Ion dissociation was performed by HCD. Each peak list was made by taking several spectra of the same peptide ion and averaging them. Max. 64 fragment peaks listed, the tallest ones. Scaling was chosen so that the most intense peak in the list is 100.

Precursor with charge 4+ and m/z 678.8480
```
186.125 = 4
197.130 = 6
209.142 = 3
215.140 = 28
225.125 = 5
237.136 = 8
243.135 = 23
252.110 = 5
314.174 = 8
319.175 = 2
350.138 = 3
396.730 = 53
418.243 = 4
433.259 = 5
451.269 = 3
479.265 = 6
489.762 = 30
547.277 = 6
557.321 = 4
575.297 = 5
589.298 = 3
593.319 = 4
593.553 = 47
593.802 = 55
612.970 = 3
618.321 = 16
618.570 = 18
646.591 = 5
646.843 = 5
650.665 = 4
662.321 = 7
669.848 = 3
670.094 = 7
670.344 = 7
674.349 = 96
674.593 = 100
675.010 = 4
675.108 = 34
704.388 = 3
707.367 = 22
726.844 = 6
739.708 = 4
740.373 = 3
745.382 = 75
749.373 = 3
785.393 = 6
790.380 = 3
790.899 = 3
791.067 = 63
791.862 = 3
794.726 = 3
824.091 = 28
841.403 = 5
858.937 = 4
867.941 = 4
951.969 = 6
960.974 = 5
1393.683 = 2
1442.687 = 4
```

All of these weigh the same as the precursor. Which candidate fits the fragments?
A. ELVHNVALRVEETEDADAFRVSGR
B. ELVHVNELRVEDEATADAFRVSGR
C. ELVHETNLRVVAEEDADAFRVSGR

The answer is ELVHNVALRVEETEDADAFRVSGR, option A. Matching the b and y ions to the spectrum gives 18 for A, 12 for B and 12 for C.

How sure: very strong, 99%
Fragment annotation: y3 = 319.18, y4 = 418.24, y7++ = 396.73, y9++ = 489.76, y10++ = 547.28, y12++ = 662.32, y13++ = 726.84, y16+++ = 612.97, y17+++ = 650.67, y18+++ = 674.35, y19+++ = 707.37, y20+++ = 745.38, y21+++ = 791.07, y21++++ = 593.55, y22+++ = 824.09, y22++++ = 618.32, y23++++ = 646.59, b2 = 243.14, b4 = 479.27, b15++ = 867.94, b17++ = 960.97, y5-NH3 = 557.32, y6-NH3 = 704.39, b2-H2O = 225.13, b5-H2O = 575.30, b15-H2O++ = 858.94, b17-H2O++ = 951.97, a2 = 215.14, a4 = 451.27, prec-NH3++++ = 674.59, int(VH-CO) = 209.14, int(VH) = 237.14, int(HN) = 252.11, y21++++ isotope = 593.80, y22++++ isotope = 618.57, y23++++ isotope = 646.84